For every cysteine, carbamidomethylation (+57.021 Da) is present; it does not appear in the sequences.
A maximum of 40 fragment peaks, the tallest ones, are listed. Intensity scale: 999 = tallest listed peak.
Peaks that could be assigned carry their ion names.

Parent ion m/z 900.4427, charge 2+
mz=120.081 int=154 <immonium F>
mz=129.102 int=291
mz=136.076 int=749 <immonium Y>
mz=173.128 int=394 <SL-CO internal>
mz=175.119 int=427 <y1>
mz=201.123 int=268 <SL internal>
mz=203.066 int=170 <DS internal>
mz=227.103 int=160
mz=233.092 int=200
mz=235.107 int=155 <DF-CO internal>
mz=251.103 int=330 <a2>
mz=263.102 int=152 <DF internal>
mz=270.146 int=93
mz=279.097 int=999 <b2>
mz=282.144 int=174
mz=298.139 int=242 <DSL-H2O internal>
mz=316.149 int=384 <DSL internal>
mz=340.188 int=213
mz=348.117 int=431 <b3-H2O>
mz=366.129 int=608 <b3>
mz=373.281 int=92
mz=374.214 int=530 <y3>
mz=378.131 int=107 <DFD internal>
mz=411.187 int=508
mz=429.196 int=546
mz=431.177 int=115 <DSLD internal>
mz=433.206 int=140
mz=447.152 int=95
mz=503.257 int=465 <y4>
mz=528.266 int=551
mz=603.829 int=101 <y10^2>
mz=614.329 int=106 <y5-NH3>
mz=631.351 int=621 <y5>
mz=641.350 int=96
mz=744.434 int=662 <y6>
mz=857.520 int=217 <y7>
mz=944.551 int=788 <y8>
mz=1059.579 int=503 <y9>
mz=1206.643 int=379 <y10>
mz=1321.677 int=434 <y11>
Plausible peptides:
1. YDSLDFDSLLKEAQR	99%
Theoretical neutral mass: 1798.8737 Da | Intensity explained: 77% | Bond coverage: 12 of 14 | Neutral mass: 1798.871 Da | Stretches of unproven order: Y1-D2, A13-Q14

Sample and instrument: Conditions of this sample: run type: standard. Fragmented by HCD. These are synthetic peptides, not a digest.